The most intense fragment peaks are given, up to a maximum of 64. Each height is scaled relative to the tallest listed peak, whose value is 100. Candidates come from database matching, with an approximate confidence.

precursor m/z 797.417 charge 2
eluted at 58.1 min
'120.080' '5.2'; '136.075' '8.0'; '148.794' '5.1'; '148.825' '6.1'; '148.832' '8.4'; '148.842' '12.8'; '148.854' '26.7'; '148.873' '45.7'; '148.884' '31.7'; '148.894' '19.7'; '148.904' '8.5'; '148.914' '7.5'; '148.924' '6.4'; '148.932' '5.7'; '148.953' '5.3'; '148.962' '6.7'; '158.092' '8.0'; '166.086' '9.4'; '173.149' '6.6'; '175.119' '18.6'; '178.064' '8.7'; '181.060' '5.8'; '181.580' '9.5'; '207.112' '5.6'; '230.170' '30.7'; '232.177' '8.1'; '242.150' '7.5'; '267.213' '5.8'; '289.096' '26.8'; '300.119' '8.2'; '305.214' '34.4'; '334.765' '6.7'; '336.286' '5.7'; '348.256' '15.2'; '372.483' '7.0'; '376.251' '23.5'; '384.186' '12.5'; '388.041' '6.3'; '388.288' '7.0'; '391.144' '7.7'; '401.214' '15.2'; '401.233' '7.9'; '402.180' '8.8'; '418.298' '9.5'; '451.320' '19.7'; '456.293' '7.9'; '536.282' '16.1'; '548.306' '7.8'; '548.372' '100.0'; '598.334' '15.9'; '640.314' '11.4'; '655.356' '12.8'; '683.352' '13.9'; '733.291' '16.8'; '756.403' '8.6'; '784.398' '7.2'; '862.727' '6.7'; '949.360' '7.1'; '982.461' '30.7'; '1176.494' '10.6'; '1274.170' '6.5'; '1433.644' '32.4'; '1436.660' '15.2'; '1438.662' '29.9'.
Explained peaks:
451.32,y1 +K[TMTpro]
548.37,y2 +P
376.25,b1 +[TMTpro]-A
536.28,b2 +C[Carbamidomethyl]
683.35,b3 +F
784.40,b4 +T
982.46,b6-CH4SO
348.26,a1
655.36,a3
756.40,a4
120.08,imm. F
305.21,intact tag
Assignment: [TMTpro]-AC[Carbamidomethyl]FTM[Oxidation]DPK[TMTpro]
How sure: very strong, 99%
Molecular formula: C57[13C]14H114N12[15N]4O20S2
Calculated mass: 1592.8188 Da
Share of listed intensity explained: 31%
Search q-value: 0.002
Protein match: Valine--tRNA ligase (Vars1, Q9Z1Q9)
Protein positions: 442-449
Taxon: Mus musculus
Neutral mass: 1592.819 Da

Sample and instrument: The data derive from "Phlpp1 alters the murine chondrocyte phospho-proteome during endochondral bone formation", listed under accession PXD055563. Species: Mus musculus. Proteolytic enzyme: trypsin. The data come from Orbitrap Fusion Lumos.